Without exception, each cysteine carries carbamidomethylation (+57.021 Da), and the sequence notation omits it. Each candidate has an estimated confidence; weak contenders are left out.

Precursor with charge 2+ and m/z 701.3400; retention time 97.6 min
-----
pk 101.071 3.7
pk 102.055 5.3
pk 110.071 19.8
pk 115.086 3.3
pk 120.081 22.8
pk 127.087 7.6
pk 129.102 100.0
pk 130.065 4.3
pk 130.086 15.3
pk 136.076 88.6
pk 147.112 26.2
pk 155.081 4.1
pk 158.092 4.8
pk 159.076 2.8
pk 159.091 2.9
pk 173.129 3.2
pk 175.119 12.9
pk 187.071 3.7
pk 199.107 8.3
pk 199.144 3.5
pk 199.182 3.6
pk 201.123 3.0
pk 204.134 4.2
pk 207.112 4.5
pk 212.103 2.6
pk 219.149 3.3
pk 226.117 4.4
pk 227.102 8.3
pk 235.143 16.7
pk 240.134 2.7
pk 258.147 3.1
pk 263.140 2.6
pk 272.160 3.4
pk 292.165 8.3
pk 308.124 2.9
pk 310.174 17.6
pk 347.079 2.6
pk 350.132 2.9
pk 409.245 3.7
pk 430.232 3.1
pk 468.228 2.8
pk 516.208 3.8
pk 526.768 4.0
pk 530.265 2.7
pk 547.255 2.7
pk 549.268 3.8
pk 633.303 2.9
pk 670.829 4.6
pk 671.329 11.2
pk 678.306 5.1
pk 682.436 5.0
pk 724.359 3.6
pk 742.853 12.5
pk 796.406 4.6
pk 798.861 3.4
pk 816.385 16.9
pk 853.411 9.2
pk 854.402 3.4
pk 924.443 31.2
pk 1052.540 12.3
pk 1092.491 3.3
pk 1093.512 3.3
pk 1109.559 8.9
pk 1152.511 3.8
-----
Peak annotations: 102.06 (immonium E); 129.10 (y1-H2O); 130.09 (y1-NH3); 136.08 (immonium Y); 147.11 (y1); 159.08 (a2); 159.09 (immonium W); 187.07 (b2); 292.17 (y2-H2O); 310.17 (y2); 350.13 (b3); 409.25 (y3); 516.21 (int AEWE); 526.77 (y8++); 549.27 (b5); 678.31 (b6); 724.36 (y5); 853.41 (y6); 924.44 (y7); 1052.54 (y8); 1092.49 (b9)
ID: DAYKAEWEVYK
Est. probability: 99%
Modified residues: none
Share of listed intensity explained: 58%
Bond coverage: 8 of 10
Taxon: Macaca mulatta
Neutral mass: 1400.665 Da

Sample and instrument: The study covers Macaca mulatta and Rattus norvegicus. Sample details: material: dorsolateral prefrontal cortex; time: 15.5 years of age; age group: young; extract: heat-stable fraction, total lysate (unenriched). Enzyme used for proteolysis: trypsin. The instrument was Q Exactive.